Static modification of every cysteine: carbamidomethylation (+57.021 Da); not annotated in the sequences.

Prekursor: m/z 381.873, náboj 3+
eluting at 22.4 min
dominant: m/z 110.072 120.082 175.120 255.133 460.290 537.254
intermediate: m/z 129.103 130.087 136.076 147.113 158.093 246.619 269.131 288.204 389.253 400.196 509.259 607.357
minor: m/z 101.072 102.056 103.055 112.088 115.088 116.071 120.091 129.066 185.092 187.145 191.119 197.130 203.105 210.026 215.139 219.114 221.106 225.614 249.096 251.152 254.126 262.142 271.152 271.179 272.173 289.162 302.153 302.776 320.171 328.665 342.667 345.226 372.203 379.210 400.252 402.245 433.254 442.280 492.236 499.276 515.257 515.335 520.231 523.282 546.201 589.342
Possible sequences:
* NREHFATIR (secure, 99%)
Bonds covered: 7 of 8; Observed mass: 1142.597 Da; Order not fixed by the main ion series: N1-R2
Ions assigned:
* 175.120 = y1
* 288.204 = y2
* 389.253 = y3
* 460.290 = y4
* 607.357 = y5
* 271.152 = b2
* 400.196 = b3
* 537.254 = b4
* 269.131 = b4^2+
* 342.667 = b5^2+
* 158.093 = y1-NH3
* 271.179 = y2-NH3
* 442.280 = y4-H2O
* 589.342 = y5-H2O
* 254.126 = b2-NH3
* 520.231 = b4-NH3
* 372.203 = a3
* 509.259 = a4
* 187.145 = int. TI-CO
* 191.119 = int. FA-CO
* 197.130 = int. TI-H2O
* 215.139 = int. TI
* 219.114 = int. FA
* 102.056 = immonium E
* 110.072 = immonium H
* 112.088 = immonium R-NH3
* 120.082 = immonium F

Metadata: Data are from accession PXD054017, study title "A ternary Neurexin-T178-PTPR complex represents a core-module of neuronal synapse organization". The study covers Mus musculus and Rattus norvegicus. The peptides come from proteins digested with trypsin. Fragmentation method: HCD.